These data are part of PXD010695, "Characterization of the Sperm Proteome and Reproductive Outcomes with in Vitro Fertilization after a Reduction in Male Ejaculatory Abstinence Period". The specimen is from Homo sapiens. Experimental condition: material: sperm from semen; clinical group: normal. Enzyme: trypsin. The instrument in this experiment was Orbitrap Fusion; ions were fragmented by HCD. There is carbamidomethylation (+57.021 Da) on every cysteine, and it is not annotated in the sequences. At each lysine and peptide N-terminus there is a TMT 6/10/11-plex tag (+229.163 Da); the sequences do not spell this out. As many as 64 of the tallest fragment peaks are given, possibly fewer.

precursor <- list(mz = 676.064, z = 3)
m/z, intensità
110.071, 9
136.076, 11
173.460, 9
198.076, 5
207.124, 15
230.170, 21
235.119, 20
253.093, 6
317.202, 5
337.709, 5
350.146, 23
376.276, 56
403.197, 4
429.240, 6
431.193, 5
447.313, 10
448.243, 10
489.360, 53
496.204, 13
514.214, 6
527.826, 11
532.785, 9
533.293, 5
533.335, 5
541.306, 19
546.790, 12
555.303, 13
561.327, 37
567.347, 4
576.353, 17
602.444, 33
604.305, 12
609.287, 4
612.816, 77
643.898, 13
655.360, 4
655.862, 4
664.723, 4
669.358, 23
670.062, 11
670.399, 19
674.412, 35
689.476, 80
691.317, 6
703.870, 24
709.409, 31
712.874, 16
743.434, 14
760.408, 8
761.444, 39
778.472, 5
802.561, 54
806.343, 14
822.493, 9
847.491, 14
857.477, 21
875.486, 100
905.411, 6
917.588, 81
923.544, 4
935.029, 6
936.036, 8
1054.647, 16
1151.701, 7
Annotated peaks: y1 = 376.276, y2 = 489.360, y3 = 602.444, y4 = 689.476, y5 = 802.561, y6 = 917.588, y7 = 1054.647, y7++ = 527.826, y8 = 1151.701, y8++ = 576.353, b1 = 317.202, b2 = 448.243, b3 = 561.327, b4 = 674.412, b5 = 761.444, b6 = 875.486, b8++ = 555.303, b9++ = 612.816, b10++ = 669.358, b11++ = 712.874, y8-H2O++ = 567.347, b5-H2O = 743.434, b6-H2O = 857.477, b8-NH3++ = 546.790, b9-NH3++ = 604.305, b11-H2O++ = 703.870, b12-H2O++ = 760.408, a3 = 533.335, a6 = 847.491, precursor-H2O+++ = 670.062, int PH-CO = 207.124, int PH = 235.119, int HD = 253.093, int PHD = 350.146, H immonium = 110.071, cleaved tag = 230.170, precursor-H2O+++ iso1 = 670.399
Leading candidate: SMLLSNPHDLSLLK
Confidence in the match: 0.99
Other candidates: none close
PTMs: only the fixed ones; Explained intensity: 82%; Cleavages seen: 13 of 13; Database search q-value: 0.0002; From protein: Protein DDI1 homolog 1 (DDI1, Q8WTU0); Residues: 148-161; Species: Homo sapiens; Stretches of unproven order: none